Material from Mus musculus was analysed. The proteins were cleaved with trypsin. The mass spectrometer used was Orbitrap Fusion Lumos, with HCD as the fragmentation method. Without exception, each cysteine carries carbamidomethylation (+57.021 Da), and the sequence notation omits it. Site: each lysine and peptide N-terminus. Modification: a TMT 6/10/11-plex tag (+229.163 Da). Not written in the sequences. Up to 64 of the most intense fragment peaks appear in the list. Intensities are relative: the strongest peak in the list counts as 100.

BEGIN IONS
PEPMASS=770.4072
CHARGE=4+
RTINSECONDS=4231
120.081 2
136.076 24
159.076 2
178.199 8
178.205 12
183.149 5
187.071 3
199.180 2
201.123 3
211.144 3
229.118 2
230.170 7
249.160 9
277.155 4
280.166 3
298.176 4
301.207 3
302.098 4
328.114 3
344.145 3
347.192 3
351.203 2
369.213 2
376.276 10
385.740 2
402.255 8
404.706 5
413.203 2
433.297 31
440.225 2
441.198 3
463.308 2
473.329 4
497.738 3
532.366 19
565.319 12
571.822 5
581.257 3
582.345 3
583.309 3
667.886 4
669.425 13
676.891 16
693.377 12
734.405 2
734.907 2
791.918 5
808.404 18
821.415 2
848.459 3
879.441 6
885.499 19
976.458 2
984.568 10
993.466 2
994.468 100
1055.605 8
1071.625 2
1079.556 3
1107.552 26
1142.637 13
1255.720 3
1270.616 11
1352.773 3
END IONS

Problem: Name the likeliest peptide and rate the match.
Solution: ATYQDADIYILDDPLSAVDTHVGK [firm]

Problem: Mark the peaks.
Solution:
m/z 136.076: imm(Y)
m/z 159.076: internal-SA
m/z 183.149: internal-PL-CO
m/z 187.071: internal-DA
m/z 201.123: internal-LS
m/z 211.144: internal-PL
m/z 229.118: internal-DI
m/z 230.170: intact tag
m/z 249.160: internal-IY-CO
m/z 277.155: internal-IY
m/z 280.166: internal-PLS-H2O
m/z 298.176: internal-PLS
m/z 301.207: b1
m/z 302.098: internal-DAD
m/z 328.114: internal-DDP
m/z 344.145: internal-LDD
m/z 369.213: internal-PLSA
m/z 376.276: y1
m/z 385.740: y5++
m/z 402.255: b2
m/z 413.203: internal-DPLS
m/z 433.297: y2
m/z 441.198: internal-LDDP
m/z 532.366: y3
m/z 565.319: b3
m/z 571.822: y9++
m/z 583.309: internal-PLSAVD
m/z 667.886: y11-H2O++
m/z 669.425: y4
m/z 676.891: y11++
m/z 693.377: b4
m/z 734.405: y12++
m/z 734.907: y12++ isotope
m/z 791.918: y13++
m/z 808.404: b5
m/z 848.459: y14++
m/z 879.441: b6
m/z 885.499: y6
m/z 976.458: b7-H2O
m/z 984.568: y7
m/z 994.468: b7
m/z 1055.605: y8
m/z 1079.556: a8
m/z 1107.552: b8
m/z 1142.637: y9
m/z 1255.720: y10
m/z 1270.616: b9
m/z 1352.773: y11

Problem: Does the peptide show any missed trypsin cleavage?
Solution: No.

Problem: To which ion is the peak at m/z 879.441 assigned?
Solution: Assignment for m/z 879.441: b6, i.e. the first 6 residues (ATYQDA), charge 1+.